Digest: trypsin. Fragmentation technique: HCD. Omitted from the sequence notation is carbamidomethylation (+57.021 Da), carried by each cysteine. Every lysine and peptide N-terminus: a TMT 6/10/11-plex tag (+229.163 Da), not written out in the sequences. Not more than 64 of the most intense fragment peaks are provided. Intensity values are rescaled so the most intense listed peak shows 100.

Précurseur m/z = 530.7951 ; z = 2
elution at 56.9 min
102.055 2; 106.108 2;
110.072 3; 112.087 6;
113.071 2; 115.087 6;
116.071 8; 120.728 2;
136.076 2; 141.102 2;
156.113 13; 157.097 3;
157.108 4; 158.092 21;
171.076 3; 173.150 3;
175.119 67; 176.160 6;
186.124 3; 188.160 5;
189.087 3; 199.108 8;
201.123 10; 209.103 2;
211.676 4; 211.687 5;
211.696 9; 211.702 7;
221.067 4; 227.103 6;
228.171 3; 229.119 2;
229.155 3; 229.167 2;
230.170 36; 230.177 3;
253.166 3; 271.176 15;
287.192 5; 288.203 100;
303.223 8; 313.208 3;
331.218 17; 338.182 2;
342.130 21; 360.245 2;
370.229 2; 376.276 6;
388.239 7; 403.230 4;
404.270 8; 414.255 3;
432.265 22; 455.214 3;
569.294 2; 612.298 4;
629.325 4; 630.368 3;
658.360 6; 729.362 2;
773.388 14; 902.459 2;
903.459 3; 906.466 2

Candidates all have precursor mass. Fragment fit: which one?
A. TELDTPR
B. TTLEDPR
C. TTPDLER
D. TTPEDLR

D
Compare the matched b and y ions: 2 for A, 4 for B, 4 for C and 8 for D.

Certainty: secure, 98%
Fragment assignments: 288.203: y2 | 175.119: y1 | 230.170: intact tag | 432.265: b2 | 158.092: y1-NH3 | 342.130: int(PED) | 331.218: b1 | 271.176: y2-NH3 | 773.388: b5 | 201.123: int(DL-CO) | 404.270: a2 | 303.223: a1 | 199.108: int(TP) | 658.360: b4 | 112.087: imm(R-NH3) | 227.103: int(PE) | 403.230: y3 | 157.108: y1-H2O | 612.298: y5-NH3 | 629.325: y5 | 630.368: a4 | 455.214: int(PEDL) | 414.255: b2-H2O | 102.055: imm(E) | 229.119: int(DL)